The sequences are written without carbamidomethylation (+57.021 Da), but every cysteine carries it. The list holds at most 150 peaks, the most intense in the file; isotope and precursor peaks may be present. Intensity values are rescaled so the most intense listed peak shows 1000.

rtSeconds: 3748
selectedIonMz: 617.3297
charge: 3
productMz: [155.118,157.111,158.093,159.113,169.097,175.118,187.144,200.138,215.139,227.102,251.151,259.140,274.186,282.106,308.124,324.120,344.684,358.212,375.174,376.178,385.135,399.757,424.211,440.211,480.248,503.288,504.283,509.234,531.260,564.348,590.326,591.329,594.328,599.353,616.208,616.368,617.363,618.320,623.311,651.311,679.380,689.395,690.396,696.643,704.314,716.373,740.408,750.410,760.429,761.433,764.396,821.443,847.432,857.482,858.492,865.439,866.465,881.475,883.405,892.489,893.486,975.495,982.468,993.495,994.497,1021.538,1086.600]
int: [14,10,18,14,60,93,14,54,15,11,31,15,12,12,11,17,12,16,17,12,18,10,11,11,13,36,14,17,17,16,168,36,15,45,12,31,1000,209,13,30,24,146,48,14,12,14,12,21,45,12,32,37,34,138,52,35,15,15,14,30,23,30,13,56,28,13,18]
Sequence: AAEELHLTQPAVSTQVR
Chance of being right: 0.99
Formula: C79H132N24O27 | Precursor mass error: -1.1 ppm | Intensity explained: 40% | Bond coverage: 10 of 16 | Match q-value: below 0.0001 | Organism: Cupriavidus metallidurans | Neutral mass: 1848.967 Da
Fragment matches: 158.09 [y1-NH3] | 169.10 [internal PA] | 175.12 [y1] | 187.14 [internal LT-CO] | 215.14 [internal LT] | 251.15 [internal LH] | 274.19 [y2] | 424.21 [b8-H2O++] | 503.29 [y4] | 509.23 [internal EELH] | 590.33 [y5] | 591.33 [y5 13C] | 623.31 [a6] | 651.31 [b6] | 689.40 [y6] | 690.40 [y6 13C] | 716.37 [b14-NH3++] | 760.43 [y7] | 761.43 [y7 13C] | 764.40 [b7] | 847.43 [b8-H2O] | 857.48 [y8] | 858.49 [y8 13C] | 865.44 [b8] | 881.48 [y16-NH3++] | 975.50 [b9-H2O] | 993.50 [b9] | 994.50 [b9 13C] | 1086.60 [y10]

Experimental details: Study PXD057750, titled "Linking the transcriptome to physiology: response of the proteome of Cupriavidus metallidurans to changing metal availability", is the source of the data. This sample is of Cupriavidus metallidurans CH34 origin. Experimental condition: medium: Tris-buffered mineral salt medium with sodium gluconate. Proteins were cut into peptides with trypsin. Setup: Orbitrap Exploris 480, HCD.